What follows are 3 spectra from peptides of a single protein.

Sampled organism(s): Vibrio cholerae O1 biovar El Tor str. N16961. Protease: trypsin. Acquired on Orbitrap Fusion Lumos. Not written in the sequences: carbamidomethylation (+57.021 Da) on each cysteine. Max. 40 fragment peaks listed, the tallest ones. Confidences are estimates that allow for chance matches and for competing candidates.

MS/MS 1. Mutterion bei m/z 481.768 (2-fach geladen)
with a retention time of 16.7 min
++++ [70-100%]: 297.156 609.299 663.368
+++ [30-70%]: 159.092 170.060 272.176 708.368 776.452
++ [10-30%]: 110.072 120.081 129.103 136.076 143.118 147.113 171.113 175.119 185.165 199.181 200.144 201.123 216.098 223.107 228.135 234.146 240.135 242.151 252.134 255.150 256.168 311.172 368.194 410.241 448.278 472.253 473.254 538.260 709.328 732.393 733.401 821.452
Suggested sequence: WISQTLSK
Assignment confidence: 0.99
Ions assigned:
129.103: y(1)-H2O
147.113: y(1)
159.092: imm(W)
234.146: y(2)
272.176: a(2)
448.278: y(4)
473.254: prec-NH3^2
663.368: y(6)
776.452: y(7)
Looks chimeric with: AAIVAEYAR/2 at m/z 482.27, with y(1) 175.119, b(3) 256.168, y(4) 538.260, y(5) 609.299, y(6) 708.368, y(7) 821.452

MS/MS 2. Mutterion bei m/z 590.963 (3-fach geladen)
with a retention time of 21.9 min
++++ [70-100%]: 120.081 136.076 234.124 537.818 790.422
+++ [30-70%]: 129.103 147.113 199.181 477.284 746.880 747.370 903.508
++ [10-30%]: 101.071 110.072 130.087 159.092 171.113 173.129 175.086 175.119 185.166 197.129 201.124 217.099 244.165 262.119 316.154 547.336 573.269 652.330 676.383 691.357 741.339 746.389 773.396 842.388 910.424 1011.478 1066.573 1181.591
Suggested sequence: NFQSLDYINEFRPK
Assignment confidence: 0.99
Ions assigned:
101.071: imm(Q)
120.081: imm(F)
129.103: y(1)-H2O
130.087: y(1)-NH3
136.076: imm(Y)
147.113: y(1)
173.129: internal-SL-CO
201.124: internal-SL
234.124: a(2)
244.165: y(2)
262.119: b(2)
316.154: internal-SLD
547.336: y(4)
573.269: b(5)-NH3
676.383: y(5)
691.357: y(11)^2
746.389: y(12)-H2O^2
746.880: y(12)-NH3^2
773.396: y(6)-NH3
790.422: y(6)
903.508: y(7)
1066.573: y(8)
1181.591: y(9)

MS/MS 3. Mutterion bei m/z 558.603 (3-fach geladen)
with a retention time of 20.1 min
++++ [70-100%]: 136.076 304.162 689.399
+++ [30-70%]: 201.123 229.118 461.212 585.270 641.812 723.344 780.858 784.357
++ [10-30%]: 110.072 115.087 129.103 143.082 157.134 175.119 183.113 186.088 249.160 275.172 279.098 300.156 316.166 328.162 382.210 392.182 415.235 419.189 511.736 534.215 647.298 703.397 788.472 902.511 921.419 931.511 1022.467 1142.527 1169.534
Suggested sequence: LDYLFTHHLDDER
Assignment confidence: 0.99
Ions assigned:
110.072: imm(H)
136.076: imm(Y)
175.119: y(1)
201.123: a(2)
229.118: b(2)
279.098: internal-DY
304.162: y(2)
392.182: b(3)
419.189: y(3)
461.212: y(7)^2
511.736: y(8)^2
534.215: y(4)
585.270: y(9)^2
641.812: y(10)^2
647.298: y(5)
723.344: y(11)^2
780.858: y(12)^2
784.357: y(6)
921.419: y(7)
1022.467: y(8)
1169.534: y(9)

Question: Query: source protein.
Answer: EAL domain-containing protein (VC_A1083, Q9KKM0).

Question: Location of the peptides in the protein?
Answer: WISQTLSK (105-112), NFQSLDYINEFRPK (158-171), LDYLFTHHLDDER (175-187).

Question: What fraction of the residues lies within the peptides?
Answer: 15% coverage, from 35 of 235 residues.